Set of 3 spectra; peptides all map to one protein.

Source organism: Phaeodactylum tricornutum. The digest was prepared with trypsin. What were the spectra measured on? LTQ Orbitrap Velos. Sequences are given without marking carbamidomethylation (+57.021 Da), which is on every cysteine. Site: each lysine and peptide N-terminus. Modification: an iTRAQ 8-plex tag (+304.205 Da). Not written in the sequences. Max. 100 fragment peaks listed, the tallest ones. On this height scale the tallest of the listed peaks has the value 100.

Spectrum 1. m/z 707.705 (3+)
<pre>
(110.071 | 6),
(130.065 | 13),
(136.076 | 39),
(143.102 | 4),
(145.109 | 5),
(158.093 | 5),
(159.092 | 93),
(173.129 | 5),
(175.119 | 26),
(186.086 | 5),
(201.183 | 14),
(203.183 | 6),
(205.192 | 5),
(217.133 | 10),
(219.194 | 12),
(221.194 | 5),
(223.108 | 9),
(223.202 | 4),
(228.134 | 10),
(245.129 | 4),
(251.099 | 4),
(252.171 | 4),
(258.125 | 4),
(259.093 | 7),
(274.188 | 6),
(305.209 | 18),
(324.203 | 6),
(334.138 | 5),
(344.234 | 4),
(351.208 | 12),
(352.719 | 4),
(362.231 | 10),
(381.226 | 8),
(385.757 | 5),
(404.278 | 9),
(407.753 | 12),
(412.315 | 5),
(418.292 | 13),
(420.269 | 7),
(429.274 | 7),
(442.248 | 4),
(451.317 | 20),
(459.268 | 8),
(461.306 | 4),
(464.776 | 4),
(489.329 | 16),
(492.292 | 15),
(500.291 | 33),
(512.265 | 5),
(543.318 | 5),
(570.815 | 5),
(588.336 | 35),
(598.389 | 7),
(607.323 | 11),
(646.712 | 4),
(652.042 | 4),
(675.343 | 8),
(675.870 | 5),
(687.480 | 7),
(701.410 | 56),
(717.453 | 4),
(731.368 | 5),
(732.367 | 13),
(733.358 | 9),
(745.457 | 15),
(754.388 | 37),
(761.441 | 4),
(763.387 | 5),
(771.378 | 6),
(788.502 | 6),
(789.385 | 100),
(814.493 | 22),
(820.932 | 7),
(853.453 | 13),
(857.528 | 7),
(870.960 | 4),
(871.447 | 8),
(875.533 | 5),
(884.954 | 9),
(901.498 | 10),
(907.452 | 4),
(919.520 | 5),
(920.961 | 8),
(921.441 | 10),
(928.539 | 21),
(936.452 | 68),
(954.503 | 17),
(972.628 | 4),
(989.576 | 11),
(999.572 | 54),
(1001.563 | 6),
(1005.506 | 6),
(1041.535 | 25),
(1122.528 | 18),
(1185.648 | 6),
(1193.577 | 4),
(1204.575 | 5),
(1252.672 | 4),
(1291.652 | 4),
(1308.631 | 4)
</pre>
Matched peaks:
175.119  y1
274.188  y2
459.268  y4
675.343  y6
732.367  y7
789.385  y8
936.452  y9
1122.528  y10
1193.577  y11
362.231  b1
588.336  b3
701.410  b4
814.493  b5
928.539  b6
999.572  b7
1185.648  b8
158.093  y1-NH3
442.248  y4-NH3
771.378  y8-H2O
871.447  y16-H2O 2+
186.086  int NA
228.134  int LN
258.125  int AW
159.092  imm W
Proposed peptides:
- GPELLNAWFGGSEANVR (prob. 99%)

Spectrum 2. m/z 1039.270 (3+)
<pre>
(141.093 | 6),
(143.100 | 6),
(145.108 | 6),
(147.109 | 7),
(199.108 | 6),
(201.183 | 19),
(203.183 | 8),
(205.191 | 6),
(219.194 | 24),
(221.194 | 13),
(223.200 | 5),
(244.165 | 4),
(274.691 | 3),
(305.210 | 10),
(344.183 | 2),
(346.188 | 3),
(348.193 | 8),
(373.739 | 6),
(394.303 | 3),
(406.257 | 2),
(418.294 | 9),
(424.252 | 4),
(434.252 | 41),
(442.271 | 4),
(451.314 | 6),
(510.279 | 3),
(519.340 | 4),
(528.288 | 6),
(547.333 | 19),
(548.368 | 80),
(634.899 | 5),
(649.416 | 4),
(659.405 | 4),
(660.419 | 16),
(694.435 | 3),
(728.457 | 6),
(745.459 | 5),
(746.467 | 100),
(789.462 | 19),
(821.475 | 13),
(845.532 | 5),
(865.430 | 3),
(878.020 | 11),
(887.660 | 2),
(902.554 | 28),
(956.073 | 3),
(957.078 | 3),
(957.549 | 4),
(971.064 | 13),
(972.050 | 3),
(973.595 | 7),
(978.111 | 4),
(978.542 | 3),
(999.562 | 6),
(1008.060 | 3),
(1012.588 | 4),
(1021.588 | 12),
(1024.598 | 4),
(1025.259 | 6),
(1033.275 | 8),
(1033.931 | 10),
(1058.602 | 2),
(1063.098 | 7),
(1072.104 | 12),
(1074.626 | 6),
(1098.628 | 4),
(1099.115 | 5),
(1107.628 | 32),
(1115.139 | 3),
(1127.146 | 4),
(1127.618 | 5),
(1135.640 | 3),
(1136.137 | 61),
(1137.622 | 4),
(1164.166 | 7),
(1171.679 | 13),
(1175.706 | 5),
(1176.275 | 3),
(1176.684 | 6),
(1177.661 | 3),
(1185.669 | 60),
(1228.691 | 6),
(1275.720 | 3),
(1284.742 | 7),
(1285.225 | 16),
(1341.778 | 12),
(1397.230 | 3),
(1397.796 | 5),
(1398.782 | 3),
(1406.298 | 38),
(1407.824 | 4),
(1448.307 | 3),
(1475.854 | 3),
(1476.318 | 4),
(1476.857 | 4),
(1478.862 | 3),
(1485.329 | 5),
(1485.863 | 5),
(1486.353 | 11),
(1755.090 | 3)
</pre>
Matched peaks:
451.314  y1
548.368  y2
274.691  y2 2+
649.416  y3
746.467  y4
373.739  y4 2+
845.532  y5
973.595  y7
1074.626  y8
1175.706  y9
1164.166  y18 2+
1228.691  y19 2+
1285.225  y20 2+
1341.778  y21 2+
434.252  b1
547.333  b2
660.419  b3
789.462  b4
902.554  b5
634.899  b8 2+
821.475  b11 2+
878.020  b12 2+
971.064  b13 2+
1021.588  b14 2+
1072.104  b15 2+
1107.628  b16 2+
1136.137  b17 2+
1185.669  b18 2+
1284.742  b20 2+
728.457  y4-H2O
1012.588  b14-H2O 2+
1063.098  b15-H2O 2+
1098.628  b16-H2O 2+
1099.115  b16-NH3 2+
1127.146  b17-H2O 2+
1127.618  b17-NH3 2+
1176.684  b18-H2O 2+
1275.720  b20-H2O 2+
406.257  a1
519.340  a2
1033.275  precursor-H2O 3+
199.108  int PT
305.210  whole tag
Proposed peptides:
- ELIELPLRFPELWTTAGVPTPK (prob. 99%)

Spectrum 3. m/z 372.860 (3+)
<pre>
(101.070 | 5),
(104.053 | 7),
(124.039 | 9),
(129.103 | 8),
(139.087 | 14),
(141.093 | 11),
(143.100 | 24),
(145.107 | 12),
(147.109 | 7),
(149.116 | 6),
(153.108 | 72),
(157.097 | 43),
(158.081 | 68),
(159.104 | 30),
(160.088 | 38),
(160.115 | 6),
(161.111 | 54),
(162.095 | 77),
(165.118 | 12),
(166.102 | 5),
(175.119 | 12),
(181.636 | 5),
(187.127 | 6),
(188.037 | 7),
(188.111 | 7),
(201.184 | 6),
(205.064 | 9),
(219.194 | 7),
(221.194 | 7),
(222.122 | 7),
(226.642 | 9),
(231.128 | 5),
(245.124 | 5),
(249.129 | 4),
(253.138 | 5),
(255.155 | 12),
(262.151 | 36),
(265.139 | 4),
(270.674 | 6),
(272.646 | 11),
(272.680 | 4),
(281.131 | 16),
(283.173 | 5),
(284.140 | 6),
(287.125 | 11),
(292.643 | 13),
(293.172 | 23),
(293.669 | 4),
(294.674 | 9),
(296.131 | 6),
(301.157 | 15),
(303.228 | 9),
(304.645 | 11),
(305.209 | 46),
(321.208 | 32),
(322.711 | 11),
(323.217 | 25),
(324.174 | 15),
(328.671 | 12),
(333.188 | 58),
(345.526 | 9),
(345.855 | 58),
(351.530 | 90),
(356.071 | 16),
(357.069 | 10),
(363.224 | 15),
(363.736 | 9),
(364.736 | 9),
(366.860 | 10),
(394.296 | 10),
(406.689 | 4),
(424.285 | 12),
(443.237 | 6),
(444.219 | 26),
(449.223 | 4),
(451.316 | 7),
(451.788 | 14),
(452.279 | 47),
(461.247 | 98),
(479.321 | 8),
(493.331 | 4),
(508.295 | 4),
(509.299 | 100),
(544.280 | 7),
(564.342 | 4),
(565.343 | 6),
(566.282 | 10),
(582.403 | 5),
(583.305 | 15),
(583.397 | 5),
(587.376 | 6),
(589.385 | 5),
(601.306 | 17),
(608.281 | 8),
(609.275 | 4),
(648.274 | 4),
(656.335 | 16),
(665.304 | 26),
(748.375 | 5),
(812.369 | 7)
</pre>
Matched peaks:
175.119  y1
262.151  y2
333.188  y3
461.247  y4
231.128  y4 2+
608.281  y5
304.645  y5 2+
665.304  y6
452.279  b1
509.299  b2
656.335  b3
245.124  y2-NH3
443.237  y4-H2O
444.219  y4-NH3
222.122  y4-H2O 2+
544.280  y5-CH4SO
272.646  y5-CH4SO 2+
296.131  y5-NH3 2+
601.306  y6-CH4SO
648.274  y6-NH3
424.285  a1
351.530  precursor-CH4SO 3+
366.860  precursor-H2O 3+
101.070  imm Q
104.053  imm M
Proposed peptides:
- FGM(+15.99)QASR (prob. 90%)

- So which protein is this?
  AAA+ ATPase domain-containing protein (PHATRDRAFT_41850, B7FUQ8).

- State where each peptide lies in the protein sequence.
  ELIELPLRFPELWTTAGVPTPK (144-165), FGMQASR (433-439), GPELLNAWFGGSEANVR (471-487).

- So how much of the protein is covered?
  46 of 685 residues, which is 7%.